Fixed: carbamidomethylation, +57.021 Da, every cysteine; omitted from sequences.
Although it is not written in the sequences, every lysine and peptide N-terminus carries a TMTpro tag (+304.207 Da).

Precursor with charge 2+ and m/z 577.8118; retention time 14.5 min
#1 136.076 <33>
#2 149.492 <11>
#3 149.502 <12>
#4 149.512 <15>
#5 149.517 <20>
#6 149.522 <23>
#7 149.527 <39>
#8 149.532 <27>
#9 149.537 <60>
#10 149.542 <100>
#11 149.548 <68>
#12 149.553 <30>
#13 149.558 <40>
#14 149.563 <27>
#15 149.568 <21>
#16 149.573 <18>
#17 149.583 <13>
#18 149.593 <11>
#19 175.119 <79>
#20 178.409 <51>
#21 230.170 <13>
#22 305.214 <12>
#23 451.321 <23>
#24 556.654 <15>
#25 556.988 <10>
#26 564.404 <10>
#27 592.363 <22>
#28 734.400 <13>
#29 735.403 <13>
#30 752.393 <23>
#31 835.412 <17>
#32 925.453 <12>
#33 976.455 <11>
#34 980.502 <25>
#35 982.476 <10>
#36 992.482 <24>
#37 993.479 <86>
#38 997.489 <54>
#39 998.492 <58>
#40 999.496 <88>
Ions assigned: none made
Ranking: unassigned
Neutral mass: 1153.609 Da

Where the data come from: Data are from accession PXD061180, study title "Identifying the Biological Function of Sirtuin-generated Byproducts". Organism of origin: Homo sapiens. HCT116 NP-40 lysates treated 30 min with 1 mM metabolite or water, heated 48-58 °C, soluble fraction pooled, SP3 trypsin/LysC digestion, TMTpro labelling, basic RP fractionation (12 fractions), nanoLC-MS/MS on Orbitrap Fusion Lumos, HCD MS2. Cleaved with trypsin. The measurements used Orbitrap Fusion Lumos as the mass spectrometer and HCD for fragmentation.